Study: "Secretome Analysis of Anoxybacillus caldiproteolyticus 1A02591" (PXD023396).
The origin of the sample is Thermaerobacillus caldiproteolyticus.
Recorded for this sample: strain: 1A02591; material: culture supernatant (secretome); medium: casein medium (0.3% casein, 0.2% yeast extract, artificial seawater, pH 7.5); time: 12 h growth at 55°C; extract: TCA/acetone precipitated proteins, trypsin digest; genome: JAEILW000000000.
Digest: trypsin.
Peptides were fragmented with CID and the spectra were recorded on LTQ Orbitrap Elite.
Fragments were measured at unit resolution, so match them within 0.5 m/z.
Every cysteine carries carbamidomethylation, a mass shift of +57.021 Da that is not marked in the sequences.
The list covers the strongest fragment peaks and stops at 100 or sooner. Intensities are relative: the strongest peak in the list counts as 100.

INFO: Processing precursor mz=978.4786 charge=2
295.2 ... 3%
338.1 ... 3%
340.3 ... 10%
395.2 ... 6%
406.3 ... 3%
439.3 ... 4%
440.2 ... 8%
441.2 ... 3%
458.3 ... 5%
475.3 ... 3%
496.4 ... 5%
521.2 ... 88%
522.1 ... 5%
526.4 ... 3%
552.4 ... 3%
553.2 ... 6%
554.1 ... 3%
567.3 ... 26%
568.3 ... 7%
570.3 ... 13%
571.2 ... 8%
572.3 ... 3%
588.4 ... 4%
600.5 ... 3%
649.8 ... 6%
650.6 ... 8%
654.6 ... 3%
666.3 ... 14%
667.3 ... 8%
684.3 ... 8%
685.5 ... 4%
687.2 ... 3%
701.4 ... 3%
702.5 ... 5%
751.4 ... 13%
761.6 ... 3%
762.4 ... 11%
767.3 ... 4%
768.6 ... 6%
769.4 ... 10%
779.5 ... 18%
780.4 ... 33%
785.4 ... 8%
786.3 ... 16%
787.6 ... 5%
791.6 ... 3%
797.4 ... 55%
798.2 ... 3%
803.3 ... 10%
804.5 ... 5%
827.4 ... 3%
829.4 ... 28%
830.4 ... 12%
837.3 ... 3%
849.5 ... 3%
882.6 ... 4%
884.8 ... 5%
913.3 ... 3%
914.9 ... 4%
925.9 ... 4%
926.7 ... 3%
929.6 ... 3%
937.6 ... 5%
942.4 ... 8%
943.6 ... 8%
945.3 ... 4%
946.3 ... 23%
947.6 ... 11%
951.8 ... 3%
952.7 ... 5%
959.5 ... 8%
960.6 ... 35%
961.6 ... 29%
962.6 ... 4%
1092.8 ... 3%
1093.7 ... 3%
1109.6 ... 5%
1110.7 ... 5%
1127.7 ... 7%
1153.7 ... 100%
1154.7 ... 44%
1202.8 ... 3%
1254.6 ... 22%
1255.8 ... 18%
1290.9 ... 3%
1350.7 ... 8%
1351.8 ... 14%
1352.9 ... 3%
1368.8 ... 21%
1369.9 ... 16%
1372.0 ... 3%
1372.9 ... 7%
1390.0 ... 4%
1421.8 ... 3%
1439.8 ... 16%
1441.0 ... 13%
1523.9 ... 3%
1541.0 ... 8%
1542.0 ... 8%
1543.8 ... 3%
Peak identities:
ion	m/z
y2 +YR	338.1
y3 +G	395.2
y4 +T	496.4
y5 +A	567.3
y6 +V	666.3
y7 +Y	829.4
y8 +I	942.4
y10 +PN	1153.7
y11 +T	1254.6
y12 +N	1368.8
y13 +A	1439.8
b6	588.4
b7 +N	702.5
b8 +T	803.3
b11 +PNI	1127.7
y12-H2O	1350.7
y12-NH3	1351.8
y13-H2O	1421.8
b6-H2O	570.3
b7-H2O	684.3
b8-H2O	785.4
b8-NH3	786.3
b11-H2O	1109.6
b11-NH3	1110.7
b15-H2O	1543.8
y5 M+1	568.3
y6 M+1	667.3
b8 M+1	804.5
y7 M+1	830.4
y10 M+1	1154.7
y11 M+1	1255.8
y12-NH3 M+1	1352.9
y12 M+1	1369.9
y13 M+1	1441.0
Top candidate: IGNMTANTPNIYVATGYR
Probability: 90%
Monoisotopic mass: 1954.9571 Da
Error: -7.4 ppm
Bond coverage: 11 of 17
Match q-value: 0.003
Protein match: Glycine/D-amino acid oxidase-like deaminating enzyme/nitrite reductase/ring-hydroxylating ferredoxin subunit (HNR31_001152, A0A7V9Z5E8)
Species: Thermaerobacillus caldiproteolyticus
Precursor neutral mass: 1954.943 Da